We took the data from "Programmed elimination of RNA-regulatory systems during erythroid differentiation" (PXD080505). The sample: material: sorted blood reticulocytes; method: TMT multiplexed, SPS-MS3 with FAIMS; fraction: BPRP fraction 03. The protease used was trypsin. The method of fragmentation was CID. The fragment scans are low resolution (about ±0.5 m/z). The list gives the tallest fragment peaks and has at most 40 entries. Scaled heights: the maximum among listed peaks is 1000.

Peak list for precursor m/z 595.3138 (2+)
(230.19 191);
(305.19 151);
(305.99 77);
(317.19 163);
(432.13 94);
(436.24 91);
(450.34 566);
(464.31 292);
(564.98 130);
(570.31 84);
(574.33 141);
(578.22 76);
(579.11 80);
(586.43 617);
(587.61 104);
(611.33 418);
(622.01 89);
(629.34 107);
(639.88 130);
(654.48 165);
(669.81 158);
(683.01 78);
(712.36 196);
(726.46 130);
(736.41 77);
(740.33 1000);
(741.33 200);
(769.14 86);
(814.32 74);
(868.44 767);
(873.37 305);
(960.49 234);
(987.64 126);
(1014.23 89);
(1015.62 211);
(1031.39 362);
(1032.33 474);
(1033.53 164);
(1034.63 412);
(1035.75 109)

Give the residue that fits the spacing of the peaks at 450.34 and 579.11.
The match is glutamate (E): gap 128.77, residue mass 129.04.

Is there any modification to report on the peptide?
Yes, it carries a TMT 6/10/11-plex tag on the N-terminus.

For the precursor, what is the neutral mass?
The neutral mass is 1188.613 Da, from (m/z − 1.00728) × 2.

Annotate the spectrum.
305.19 y2-NH3, 317.19 b1, 436.24 a2, 450.34 y3, 464.31 b2, 579.11 y4, 586.43 precursor-H2O(2+), 611.33 b3, 712.36 a4, 726.46 y5, 740.33 b4, 741.33 b4 isotope, 868.44 b5, 873.37 y6, 1015.62 b6

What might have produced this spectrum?
#1 (tmt)-SFFEQFR | confident

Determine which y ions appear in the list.
y3, y4, y5 and y6.

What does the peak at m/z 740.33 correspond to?
m/z 740.33 is b4: the first 4 residues (SFFE), charge 1+.

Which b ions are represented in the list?
b1, b2, b3, b4, b5 and b6.